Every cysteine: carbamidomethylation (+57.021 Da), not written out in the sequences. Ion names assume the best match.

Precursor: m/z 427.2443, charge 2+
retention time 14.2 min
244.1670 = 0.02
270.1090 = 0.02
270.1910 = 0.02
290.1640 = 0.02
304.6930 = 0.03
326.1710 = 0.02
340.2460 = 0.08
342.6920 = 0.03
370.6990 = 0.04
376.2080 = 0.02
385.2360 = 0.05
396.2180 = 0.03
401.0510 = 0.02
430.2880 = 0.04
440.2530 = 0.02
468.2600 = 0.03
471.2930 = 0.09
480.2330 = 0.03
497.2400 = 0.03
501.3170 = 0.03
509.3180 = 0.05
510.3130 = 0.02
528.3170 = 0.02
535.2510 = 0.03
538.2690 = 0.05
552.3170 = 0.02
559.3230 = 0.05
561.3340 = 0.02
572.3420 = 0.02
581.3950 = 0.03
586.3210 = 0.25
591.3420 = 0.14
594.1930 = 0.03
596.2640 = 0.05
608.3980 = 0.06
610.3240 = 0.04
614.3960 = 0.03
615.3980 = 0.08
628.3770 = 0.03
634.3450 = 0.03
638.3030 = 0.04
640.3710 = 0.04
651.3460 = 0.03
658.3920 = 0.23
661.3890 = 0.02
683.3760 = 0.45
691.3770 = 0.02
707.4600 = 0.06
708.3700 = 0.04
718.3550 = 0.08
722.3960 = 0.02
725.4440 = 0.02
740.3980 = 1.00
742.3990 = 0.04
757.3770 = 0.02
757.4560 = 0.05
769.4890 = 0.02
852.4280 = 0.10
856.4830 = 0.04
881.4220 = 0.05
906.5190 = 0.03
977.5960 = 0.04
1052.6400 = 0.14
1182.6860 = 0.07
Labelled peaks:
740.3980 → y7
683.3760 → y6
586.3210 → y5
471.2930 → y4
610.3240 → b6
370.6990 → y7^2
722.3960 → y7-H2O
244.1670 → y2
270.1090 → int(GPD)
326.1710 → int(PDL)
Possible peptides:
1. IGPDLNPK, 0.98
Elemental formula: C38H64N10O12
Precursor error: +4.1 ppm
Bond coverage: 5 of 7
Stretches of unproven order: L5-N6, P7-K8

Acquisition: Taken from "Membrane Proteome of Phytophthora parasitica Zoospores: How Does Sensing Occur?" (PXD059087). Organism: Phytophthora nicotianae. Recorded for this sample: material: zoospore flagella membrane fraction; time: zoospore stage; medium: V8 liquid medium, then 2% water agar for 7 days, zoospores released in water; extract: membrane-enriched (Mem-PER), SDS-PAGE gel band in-gel tryptic digest. Digestion of the proteins employed trypsin. The instrument in this experiment was timsTOF Pro.